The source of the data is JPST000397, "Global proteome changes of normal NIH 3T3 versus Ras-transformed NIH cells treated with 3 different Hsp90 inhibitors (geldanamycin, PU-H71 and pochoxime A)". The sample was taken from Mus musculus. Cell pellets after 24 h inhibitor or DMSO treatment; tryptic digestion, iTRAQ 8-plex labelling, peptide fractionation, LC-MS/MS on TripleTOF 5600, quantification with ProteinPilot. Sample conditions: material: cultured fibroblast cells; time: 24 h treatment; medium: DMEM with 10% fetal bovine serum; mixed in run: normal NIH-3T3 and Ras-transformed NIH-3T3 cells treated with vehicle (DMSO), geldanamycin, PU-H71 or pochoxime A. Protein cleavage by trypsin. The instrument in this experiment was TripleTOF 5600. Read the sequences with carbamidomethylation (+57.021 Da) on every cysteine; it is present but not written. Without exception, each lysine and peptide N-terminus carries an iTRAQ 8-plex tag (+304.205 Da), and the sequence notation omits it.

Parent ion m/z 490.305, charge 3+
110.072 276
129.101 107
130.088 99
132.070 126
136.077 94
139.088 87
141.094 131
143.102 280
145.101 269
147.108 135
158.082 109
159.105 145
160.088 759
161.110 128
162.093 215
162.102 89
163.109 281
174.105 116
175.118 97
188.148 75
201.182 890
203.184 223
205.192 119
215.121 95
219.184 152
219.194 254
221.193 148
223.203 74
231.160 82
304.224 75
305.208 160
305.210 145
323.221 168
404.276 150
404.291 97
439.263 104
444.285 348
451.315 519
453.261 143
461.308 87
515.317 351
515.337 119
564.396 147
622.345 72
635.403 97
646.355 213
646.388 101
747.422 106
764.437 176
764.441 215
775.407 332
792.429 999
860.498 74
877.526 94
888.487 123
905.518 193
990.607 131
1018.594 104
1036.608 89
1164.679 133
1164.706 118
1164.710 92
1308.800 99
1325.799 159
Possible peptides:
* RAMELLK (45%)
* RAMEILK (45%)
I/L variants: identical fragment masses.
What each peak is (top candidate): 792.429 (b4) | 451.315 (y1) | 515.317 (b2-NH3) | 775.407 (b4-NH3) | 646.355 (b3-NH3) | 905.518 (b5) | 764.437 (a4) | 564.396 (y2) | 305.210 (cleaved tag) | 453.261 (b5 2+) | 990.607 (a6) | 888.487 (b5-NH3) | 1018.594 (b6) | 635.403 (a3) | 461.308 (b1) | 231.160 (b1 2+)